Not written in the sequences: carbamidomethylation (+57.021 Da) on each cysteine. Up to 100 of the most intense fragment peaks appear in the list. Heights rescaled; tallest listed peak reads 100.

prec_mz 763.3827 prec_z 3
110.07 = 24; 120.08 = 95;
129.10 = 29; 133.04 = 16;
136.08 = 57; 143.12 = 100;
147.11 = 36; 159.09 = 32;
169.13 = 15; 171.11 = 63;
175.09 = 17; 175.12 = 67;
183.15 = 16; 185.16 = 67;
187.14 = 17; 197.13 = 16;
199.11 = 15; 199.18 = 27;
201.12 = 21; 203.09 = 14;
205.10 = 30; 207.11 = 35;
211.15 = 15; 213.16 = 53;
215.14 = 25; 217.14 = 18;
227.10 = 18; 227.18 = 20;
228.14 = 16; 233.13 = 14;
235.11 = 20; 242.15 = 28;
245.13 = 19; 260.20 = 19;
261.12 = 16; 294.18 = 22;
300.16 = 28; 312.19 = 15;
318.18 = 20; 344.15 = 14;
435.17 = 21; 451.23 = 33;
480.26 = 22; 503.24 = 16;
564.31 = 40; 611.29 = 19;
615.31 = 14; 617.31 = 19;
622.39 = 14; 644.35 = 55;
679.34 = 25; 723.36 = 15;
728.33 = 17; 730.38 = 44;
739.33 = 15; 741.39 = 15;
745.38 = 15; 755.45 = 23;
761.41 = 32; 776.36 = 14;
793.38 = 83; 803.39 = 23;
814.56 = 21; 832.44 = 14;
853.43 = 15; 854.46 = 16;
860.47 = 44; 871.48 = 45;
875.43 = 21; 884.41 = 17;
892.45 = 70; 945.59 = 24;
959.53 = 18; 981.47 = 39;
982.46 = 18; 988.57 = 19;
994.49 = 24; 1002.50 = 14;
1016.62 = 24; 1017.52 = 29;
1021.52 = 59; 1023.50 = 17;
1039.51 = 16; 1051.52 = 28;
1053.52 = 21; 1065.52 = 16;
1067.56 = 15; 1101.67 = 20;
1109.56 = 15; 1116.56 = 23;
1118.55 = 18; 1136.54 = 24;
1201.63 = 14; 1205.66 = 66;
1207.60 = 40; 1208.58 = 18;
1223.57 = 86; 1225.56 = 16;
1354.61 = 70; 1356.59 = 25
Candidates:
1. TLHQGDSLECMAMTVQILLK (90%)
Chemical formula: C97H166N26O31S3
Calculated monoisotopic mass: 2287.1374 Da
Protein match: Coatomer subunit epsilon (COPE, Q28104)
Organism: Bos taurus
Ion assignments: 110.07: Imm-H | 129.10: y1-H2O | 133.04: Imm-C(cam) | 147.11: y1 | 187.14: y3++ | 197.13: b2-H2O | 215.14: b2 | 260.20: y2 | 480.26: b4 | 739.33: b7 | 945.59: y8 | 981.47: b9 | 1016.62: y9

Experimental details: The material is from Bos taurus. Sample details: strain: Holstein; material: rumen epithelium. Peptides were produced with trypsin as the protease. The instrument was Q Exactive HF, and the fragmentation method was HCD.